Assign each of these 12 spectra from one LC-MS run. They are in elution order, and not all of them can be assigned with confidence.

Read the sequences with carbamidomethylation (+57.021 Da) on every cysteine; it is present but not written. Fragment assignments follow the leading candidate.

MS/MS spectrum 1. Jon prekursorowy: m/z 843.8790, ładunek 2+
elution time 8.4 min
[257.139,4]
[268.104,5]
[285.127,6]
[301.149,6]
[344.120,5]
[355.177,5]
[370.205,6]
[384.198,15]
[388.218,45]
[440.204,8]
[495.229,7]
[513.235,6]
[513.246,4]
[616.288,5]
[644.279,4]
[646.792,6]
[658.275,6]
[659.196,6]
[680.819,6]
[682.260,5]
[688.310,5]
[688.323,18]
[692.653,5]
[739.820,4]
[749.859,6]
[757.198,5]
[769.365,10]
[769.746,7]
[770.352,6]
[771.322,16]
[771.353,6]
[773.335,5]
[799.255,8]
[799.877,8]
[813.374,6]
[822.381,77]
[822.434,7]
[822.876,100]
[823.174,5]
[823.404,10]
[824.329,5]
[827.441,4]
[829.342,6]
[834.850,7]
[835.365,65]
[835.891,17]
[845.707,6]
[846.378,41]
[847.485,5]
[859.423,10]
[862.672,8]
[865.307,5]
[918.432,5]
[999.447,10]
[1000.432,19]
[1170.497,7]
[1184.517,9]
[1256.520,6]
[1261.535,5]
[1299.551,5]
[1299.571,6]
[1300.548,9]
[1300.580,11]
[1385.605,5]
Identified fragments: 257.139 a2; 370.205 y4-H2O; 384.198 b3; 388.218 y4; 495.229 b4-H2O; 513.246 b4; 688.323 y7; 770.352 y14^2; 771.322 b6; 835.365 p-NH3^2; 859.423 y8; 999.447 b8; 1184.517 b10; 1299.551 b11; 1385.605 y13-NH3
Suggested sequence: FHVEEEGK[+43.0058]GQDPSGK
ID confidence: high, 90%

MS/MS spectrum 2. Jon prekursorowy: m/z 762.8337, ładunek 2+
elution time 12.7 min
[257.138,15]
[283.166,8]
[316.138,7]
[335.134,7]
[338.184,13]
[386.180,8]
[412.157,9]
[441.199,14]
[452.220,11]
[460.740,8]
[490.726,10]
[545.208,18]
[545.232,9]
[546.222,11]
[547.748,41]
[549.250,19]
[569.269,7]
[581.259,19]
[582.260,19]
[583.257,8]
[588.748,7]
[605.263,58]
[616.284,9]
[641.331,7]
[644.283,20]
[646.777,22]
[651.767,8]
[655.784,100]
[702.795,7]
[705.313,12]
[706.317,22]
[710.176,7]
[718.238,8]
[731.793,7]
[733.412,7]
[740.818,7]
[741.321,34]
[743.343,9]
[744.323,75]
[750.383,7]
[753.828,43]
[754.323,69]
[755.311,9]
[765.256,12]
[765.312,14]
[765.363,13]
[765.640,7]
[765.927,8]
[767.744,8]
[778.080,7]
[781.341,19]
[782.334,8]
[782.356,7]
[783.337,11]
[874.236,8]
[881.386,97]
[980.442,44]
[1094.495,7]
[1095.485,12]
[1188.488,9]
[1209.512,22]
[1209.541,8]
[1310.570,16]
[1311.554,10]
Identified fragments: 338.184 y2; 441.199 y6^2; 452.220 y3; 490.726 y7^2; 545.208 b5; 547.748 y8^2; 581.259 y4; 605.263 y9^2; 644.283 b6; 646.777 y10-H2O^2; 655.784 y10^2; 705.313 y11^2; 744.323 y5; 753.828 p-H2O^2; 754.323 p-NH3^2; 781.341 b7; 881.386 y6; 980.442 y7; 1094.495 y8; 1209.541 y9; 1310.570 y10
Suggested sequence: DVTN[+0.9840]NVHYENYR
ID confidence: high, 90%
Could also be: DVTNN[+0.9840]VHYENYR (very low, 10%)
These differ only in where the modification sits.

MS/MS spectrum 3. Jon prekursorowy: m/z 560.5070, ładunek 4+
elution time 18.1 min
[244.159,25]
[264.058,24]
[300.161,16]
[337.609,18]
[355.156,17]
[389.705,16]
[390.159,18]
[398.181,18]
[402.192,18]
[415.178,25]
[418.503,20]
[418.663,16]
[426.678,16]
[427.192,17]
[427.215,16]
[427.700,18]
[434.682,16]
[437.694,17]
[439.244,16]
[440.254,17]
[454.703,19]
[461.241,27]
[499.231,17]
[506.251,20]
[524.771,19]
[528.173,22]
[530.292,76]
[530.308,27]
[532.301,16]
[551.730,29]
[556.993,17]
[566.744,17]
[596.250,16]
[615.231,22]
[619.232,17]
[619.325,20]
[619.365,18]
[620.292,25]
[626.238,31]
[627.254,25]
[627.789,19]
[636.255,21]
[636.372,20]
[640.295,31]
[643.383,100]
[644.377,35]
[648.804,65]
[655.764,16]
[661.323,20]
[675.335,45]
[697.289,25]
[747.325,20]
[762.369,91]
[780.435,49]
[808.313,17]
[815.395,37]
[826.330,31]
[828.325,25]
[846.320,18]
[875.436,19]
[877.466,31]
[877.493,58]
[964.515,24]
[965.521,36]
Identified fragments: 355.156 internal T[-18.0106]VGD; 499.231 b4-H2O; 620.292 y11^2; 640.295 y12-NH3^2; 643.383 y6; 648.804 y12^2; 780.435 y7; 826.330 b7-H2O; 877.493 y8; 964.515 y9
Suggested sequence: QMEKDET[-18.0106]VGDCSPHIANIGR
ID confidence: very low, 15%
Could also be: QMEKD[-18.0106]ETVGDCSPHIANIGR (very low, 10%); QME[-18.0106]KDETVGDCSPHIANIGR (very low, 10%); QMEKDE[-18.0106]TVGDCSPHIANIGR (very low, 5%)
These differ only in where the modification sits.

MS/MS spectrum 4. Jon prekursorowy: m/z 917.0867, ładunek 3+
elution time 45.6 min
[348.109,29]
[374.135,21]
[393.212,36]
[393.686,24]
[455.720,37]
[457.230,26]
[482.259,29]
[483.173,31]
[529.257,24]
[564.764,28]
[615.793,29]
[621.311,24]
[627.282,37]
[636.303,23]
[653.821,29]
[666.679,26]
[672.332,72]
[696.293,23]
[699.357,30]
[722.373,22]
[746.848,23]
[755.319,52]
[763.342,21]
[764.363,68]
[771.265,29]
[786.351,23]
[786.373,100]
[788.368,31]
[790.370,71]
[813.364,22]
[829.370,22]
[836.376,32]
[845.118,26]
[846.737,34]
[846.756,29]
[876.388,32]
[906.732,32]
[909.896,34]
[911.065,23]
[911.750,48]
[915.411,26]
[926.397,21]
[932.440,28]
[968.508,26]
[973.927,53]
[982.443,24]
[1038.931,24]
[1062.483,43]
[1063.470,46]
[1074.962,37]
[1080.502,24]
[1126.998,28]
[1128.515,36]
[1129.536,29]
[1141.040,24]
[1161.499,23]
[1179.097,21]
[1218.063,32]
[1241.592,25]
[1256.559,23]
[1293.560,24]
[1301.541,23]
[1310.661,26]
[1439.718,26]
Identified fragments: 393.212 y3; 393.686 y7^2; 455.720 b8-H2O^2; 564.764 b10^2; 621.311 b11^2; 722.373 y7-CH4SO; 764.363 b14^2; 786.373 y7; 829.370 b7; 911.065 p-H2O^3; 915.411 y8; 973.927 b17-NH3^2; 982.443 b17^2; 1062.483 y9; 1128.515 b10; 1241.592 b11; 1293.560 y11
Suggested sequence: AYHEQLSVAEITNACFEPAN[-17.0265]QM[+15.9949]VK
ID confidence: very low, 20%
Could also be: AYHEQLSVAEITNACFEPANQ[-17.0265]M[+15.9949]VK (very low, 15%)
These differ only in where the modification sits.

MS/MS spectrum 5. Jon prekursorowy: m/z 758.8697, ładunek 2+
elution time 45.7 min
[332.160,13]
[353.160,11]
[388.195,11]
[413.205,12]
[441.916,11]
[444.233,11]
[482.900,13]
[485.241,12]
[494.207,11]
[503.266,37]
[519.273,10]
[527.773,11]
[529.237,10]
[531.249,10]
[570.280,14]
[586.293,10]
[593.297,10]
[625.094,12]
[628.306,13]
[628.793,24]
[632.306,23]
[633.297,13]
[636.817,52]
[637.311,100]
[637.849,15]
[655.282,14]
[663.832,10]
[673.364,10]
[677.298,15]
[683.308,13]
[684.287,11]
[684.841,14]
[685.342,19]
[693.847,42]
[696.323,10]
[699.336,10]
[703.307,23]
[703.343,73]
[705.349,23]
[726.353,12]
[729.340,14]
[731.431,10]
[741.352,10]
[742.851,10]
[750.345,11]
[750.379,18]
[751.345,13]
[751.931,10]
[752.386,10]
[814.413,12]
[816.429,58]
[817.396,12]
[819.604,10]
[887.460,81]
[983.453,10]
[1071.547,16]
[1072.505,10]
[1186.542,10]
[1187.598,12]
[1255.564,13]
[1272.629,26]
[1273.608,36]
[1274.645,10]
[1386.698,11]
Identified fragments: 570.280 b6; 683.308 b7-H2O; 703.343 y6; 814.413 b8; 816.429 y7
Suggested sequence: VQVAGDMLPNSTER
ID confidence: very low, 35%

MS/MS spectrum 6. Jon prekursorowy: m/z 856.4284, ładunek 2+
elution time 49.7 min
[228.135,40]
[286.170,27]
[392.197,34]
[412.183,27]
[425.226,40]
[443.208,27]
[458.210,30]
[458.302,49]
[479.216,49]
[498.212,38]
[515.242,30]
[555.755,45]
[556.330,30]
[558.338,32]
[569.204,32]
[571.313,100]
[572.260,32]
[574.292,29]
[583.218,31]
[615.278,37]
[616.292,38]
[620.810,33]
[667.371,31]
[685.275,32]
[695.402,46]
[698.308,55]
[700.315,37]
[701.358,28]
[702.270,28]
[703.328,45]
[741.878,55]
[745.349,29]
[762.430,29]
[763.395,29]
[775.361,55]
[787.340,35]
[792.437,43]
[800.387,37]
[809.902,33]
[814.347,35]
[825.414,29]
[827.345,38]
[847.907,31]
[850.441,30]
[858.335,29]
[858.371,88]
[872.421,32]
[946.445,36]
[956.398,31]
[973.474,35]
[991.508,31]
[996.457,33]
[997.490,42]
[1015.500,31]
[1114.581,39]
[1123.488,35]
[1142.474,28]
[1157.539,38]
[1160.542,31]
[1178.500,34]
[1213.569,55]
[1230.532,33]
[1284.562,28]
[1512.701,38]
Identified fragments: 556.330 b5; 574.292 y5; 775.361 y7; 847.907 p-NH3^2
Suggested sequence: LIDTLYAFNSGNVER
ID confidence: low, 45%

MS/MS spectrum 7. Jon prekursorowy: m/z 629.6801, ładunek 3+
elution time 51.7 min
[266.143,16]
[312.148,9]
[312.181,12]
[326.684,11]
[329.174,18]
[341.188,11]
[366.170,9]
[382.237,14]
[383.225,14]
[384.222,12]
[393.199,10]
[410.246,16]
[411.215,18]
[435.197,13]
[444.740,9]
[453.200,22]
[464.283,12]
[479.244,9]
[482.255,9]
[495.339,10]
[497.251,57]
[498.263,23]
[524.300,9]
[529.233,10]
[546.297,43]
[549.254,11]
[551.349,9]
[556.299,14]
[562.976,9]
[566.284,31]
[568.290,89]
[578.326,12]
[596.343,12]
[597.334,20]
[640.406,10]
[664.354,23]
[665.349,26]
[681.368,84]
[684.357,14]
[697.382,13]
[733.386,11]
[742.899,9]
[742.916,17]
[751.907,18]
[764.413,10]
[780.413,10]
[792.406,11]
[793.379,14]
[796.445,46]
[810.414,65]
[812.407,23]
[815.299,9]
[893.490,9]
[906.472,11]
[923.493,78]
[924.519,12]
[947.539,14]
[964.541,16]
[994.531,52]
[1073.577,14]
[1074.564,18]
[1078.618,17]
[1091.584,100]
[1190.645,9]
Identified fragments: 312.181 y2; 341.188 y6^2; 479.244 y4-H2O; 497.251 y4; 524.300 internal PALEI; 546.297 y10^2; 562.976 y16^3; 566.284 b6-H2O; 568.290 y5; 664.354 y6-NH3; 681.368 y6; 697.382 b7; 792.406 y7-H2O; 793.379 y7-NH3; 796.445 b8; 810.414 y7; 893.490 b9; 906.472 y8-NH3; 923.493 y8; 964.541 b10; 994.531 y9; 1073.577 y10-H2O; 1074.564 y10-NH3; 1091.584 y10; 1190.645 y11
Suggested sequence: ISSVQS[-18.0106]IVPALEIANAHR
ID confidence: very low, 30%
Could also be: IS[-18.0106]SVQSIVPALEIANAHR (very low, 30%); ISS[-18.0106]VQSIVPALEIANAHR (very low, 30%)
These differ only in where the modification sits.

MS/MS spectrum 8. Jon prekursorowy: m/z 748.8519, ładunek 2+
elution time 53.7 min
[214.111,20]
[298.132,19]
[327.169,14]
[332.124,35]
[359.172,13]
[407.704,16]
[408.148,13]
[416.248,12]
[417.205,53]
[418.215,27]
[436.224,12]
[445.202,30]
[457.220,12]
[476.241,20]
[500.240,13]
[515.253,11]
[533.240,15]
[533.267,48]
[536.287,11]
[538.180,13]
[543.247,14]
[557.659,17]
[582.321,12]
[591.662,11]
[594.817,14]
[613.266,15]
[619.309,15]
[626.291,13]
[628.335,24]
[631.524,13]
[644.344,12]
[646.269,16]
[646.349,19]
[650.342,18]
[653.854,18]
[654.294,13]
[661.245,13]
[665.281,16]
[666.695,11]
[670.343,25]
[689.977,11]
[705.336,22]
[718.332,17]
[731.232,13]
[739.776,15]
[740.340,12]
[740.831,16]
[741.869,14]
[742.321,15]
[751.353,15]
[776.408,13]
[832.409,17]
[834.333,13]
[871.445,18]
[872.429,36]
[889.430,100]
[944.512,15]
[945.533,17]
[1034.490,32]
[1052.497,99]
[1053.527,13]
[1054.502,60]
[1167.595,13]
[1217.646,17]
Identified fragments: 332.124 b3; 407.704 y8-H2O^2; 417.205 a4; 445.202 b4; 476.241 y4; 515.253 y5-H2O; 533.267 y5; 628.335 y6-H2O; 646.349 y6; 665.281 b6; 740.340 p-NH3^2; 832.409 y8; 889.430 y9; 1034.490 y10-H2O; 1052.497 y10
Suggested sequence: DFS[-18.0106]IYGGELGPTMK
ID confidence: very low, 20%
Could also be: D[-18.0106]FSIYGGELGPTMK (very low, 20%)
These differ only in where the modification sits.

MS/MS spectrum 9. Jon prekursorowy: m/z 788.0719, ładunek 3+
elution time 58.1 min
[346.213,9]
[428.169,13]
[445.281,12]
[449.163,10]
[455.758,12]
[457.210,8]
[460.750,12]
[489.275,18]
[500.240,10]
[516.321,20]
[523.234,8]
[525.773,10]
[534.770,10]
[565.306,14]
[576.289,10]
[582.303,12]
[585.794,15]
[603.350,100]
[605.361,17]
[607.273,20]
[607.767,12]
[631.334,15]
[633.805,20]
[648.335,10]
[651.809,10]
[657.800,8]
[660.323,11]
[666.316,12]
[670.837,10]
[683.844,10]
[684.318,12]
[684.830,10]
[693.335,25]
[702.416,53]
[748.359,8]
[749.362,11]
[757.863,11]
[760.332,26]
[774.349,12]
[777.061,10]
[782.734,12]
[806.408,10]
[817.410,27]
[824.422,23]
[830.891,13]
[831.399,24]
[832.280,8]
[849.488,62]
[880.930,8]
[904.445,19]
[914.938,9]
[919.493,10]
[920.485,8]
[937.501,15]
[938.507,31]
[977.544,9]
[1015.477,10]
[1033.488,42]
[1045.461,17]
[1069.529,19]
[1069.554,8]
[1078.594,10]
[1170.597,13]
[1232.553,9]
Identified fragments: 346.213 y2; 445.281 y3; 449.163 internal MTDT; 489.275 y8^2; 516.321 y4; 525.773 b10-H2O^2; 534.770 b10^2; 565.306 b5; 576.289 b11-H2O^2; 603.350 y5; 633.805 b12-H2O^2; 648.335 b6-H2O; 684.318 b13-H2O^2; 684.830 b13-NH3^2; 693.335 b13^2; 702.416 y6; 748.359 b14-H2O^2; 806.408 b8-H2O; 824.422 b8; 830.891 b15^2; 831.399 b15^2 isotope; 849.488 y7; 914.938 b17-H2O^2; 919.493 b9-H2O; 920.485 b9-NH3; 937.501 b9; 977.544 y8; 1078.594 y9
Suggested sequence: NLHSITGTLMTDTQFVSAVK[+43.0058]R
ID confidence: high, 90%

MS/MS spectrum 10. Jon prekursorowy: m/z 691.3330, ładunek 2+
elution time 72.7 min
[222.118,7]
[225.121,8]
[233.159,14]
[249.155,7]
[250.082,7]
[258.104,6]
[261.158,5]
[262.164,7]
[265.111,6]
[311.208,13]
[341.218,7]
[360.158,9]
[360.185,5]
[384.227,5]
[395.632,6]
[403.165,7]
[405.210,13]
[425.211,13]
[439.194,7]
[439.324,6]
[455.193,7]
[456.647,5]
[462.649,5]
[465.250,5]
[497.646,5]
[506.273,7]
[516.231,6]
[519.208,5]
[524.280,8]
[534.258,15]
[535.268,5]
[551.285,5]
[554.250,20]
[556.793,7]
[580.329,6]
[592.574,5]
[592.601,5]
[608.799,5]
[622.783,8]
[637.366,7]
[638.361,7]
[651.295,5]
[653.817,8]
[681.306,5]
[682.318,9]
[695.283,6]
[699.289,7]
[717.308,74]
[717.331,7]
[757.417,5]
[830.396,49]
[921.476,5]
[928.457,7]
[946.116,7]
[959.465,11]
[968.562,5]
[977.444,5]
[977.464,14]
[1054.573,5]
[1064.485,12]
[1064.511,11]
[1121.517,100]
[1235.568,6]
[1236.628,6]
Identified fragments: 261.158 b2; 405.210 b4; 425.211 y3; 554.250 y4; 608.799 y10-H2O^2; 717.308 y5; 830.396 y6; 977.464 y7; 1121.517 y9
Suggested sequence: FLGSFLYEYSR
ID confidence: very high, 99%

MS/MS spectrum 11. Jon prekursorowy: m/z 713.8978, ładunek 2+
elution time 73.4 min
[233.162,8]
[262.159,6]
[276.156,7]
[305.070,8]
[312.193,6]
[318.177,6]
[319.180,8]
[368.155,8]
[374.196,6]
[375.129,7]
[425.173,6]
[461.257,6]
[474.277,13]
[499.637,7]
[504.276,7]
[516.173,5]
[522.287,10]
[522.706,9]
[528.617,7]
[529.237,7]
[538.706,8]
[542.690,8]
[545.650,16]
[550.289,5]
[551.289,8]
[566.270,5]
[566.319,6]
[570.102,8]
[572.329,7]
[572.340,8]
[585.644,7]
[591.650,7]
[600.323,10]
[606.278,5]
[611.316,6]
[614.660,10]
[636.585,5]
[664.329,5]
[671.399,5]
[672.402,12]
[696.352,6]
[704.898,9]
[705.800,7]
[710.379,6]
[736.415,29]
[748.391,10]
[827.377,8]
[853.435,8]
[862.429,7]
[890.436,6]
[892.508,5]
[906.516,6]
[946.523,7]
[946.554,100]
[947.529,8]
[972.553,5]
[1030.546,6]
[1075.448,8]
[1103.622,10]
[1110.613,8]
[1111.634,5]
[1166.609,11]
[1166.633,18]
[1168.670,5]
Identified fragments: 233.162 a2; 276.156 y2; 318.177 b3; 504.276 y4-H2O; 522.287 y4; 572.340 internal PITLF; 704.898 p-H2O^2; 736.415 y6; 946.554 y8; 1166.633 y10
Suggested sequence: FIGYPITLFVEK
ID confidence: very high, 99%

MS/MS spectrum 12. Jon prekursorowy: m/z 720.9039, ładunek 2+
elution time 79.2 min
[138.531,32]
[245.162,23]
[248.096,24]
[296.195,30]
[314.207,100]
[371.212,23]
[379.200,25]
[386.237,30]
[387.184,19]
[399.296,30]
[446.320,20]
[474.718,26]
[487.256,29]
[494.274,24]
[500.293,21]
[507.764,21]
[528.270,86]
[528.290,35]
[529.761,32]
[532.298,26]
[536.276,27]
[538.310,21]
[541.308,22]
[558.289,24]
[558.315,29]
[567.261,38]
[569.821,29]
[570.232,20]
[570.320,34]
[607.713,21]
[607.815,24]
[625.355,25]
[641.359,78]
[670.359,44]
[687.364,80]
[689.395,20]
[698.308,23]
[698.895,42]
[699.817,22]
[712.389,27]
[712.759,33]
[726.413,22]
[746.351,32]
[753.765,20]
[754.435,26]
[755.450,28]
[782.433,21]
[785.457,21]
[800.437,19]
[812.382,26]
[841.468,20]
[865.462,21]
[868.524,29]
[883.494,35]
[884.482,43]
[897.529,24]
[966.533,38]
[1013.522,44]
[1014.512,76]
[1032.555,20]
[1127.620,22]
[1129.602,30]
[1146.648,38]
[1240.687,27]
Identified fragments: -
Suggested sequence: none found

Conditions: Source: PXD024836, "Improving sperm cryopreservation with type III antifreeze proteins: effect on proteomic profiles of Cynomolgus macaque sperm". Sample conditions: organism: Macaca fascicularis; material: sperm. Digest: trypsin. The instrument used was timsTOF Pro.